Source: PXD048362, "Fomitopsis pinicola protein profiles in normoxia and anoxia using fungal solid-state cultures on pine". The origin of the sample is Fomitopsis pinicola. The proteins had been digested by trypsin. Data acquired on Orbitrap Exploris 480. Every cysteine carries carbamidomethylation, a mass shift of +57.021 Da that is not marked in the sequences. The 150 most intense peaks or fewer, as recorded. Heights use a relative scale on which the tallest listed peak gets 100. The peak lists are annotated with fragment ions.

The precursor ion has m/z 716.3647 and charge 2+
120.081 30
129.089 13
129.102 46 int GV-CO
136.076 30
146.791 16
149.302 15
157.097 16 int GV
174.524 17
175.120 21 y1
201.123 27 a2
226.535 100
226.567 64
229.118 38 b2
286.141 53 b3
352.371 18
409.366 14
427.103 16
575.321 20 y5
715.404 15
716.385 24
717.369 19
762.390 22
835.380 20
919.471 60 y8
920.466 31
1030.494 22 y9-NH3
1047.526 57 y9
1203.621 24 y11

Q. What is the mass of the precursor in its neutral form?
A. 1430.715 Da, the result of (m/z minus 1.00728) times 2.

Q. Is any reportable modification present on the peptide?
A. No, nothing to report.

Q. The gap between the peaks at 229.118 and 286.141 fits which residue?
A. Observed 57.023, residue mass 57.021, matched to glycine (G).

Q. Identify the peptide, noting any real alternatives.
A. VEGVQGTWADLTR
Estimated confidence: firm, 99%

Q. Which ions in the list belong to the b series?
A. b2 and b3.

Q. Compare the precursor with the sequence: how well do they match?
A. theoretical_mz=716.3650; error=-0.4 ppm.

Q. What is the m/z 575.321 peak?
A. The peak at m/z 575.321 is assigned to y5, which represents the last 5 residues (ADLTR), charge 1+.